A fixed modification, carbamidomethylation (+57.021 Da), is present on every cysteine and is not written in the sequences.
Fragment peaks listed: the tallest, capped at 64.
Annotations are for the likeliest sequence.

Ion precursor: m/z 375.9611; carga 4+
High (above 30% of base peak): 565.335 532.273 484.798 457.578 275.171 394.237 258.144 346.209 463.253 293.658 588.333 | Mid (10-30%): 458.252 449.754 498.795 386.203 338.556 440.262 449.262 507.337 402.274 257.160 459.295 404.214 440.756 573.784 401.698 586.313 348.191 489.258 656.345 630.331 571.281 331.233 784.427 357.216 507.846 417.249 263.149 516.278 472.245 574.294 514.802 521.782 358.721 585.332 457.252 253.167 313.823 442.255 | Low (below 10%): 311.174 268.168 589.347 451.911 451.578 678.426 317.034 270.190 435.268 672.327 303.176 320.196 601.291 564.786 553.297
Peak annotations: {"275.171": "y2 +QK", "346.209": "y3 +A", "459.295": "y4 +L", "588.333": "y5 +E", "358.721": "y6++ +K", "394.237": "y7++ +A", "516.278": "y9++ +DE", "573.784": "y10++ +D", "630.331": "y11++ +L", "463.253": "y12+++ +K", "585.332": "b5", "457.252": "b8++ +EAK", "521.782": "b9++ +E", "348.191": "b9+++", "257.160": "y2-H2O", "258.144": "y2-NH3", "449.754": "y8-H2O++", "564.786": "y10-H2O++", "357.216": "internal KLD", "472.245": "internal KLDD"}
What it could be:
#1 LKLDDEAKELAQK 99%
Modified residues: none | Elemental formula: C65H113N17O23 | Precursor error: -2.8 ppm | Explained intensity: 34% | Backbone bonds with an ion: 11 of 12 | From protein: DEAD/DEAH box helicase (MXAN_4864, Q1D2V0) | Residues: 495-507 | Organism: Myxococcus xanthus | Precursor neutral mass: 1499.815 Da | Order taken from the database: Q12-K13

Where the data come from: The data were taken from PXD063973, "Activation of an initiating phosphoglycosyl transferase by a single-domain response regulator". The biological source of the sample is Myxococcus xanthus DK 1622. The proteins underwent trypsin digestion. The instrument in this experiment was Orbitrap Exploris 480; ions were fragmented by HCD.